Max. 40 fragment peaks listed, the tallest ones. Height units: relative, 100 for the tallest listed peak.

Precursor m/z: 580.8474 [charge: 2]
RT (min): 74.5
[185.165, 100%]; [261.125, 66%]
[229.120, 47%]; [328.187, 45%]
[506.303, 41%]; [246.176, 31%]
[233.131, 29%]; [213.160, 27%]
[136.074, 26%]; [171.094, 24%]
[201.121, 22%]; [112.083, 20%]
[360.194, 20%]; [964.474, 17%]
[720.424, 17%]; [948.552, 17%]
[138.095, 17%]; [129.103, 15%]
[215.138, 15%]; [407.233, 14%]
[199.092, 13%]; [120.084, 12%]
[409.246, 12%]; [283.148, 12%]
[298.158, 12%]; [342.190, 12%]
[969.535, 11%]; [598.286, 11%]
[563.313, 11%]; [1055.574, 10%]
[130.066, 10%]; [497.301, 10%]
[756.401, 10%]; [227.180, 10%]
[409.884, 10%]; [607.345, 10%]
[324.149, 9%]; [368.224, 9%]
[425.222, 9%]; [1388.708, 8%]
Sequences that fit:
1) VIDLLTPYVK [high]
Modified residues: none | Molecular formula: C56H93N11O15 | Monoisotopic mass: 1159.6853 Da | Precursor mass error: -4.3 ppm | Bonds covered: 7 of 9 | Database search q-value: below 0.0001 | Protein match: ATP synthase subunit beta (atpD, P42464) | Residues: 152-161 | Taxon: Corynebacterium glutamicum | Measured neutral mass: 1159.680 Da | Residues the ladder does not order: V1-I2, V9-K10
What each peak is: 246.18 y2+, 409.25 y3+, 506.30 y4+, 607.35 y5+, 720.42 y6+, 948.55 y8+, 213.16 b2+, 328.19 b3+, 129.10 y1-H2O+, 185.17 a2+, 360.19 int PYV, 136.07 imm(Y)

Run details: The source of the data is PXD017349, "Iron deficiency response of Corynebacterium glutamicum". This one is from Corynebacterium glutamicum ATCC 13032. Recorded for this sample: strain: ATCC 13032; genotype: wild type; material: cells; medium: glucose minimal medium; time: late exponential phase; treatment: regular iron; dose: 36 µM iron. Enzymatic digestion was performed using trypsin. Spectra were acquired on TripleTOF 6600.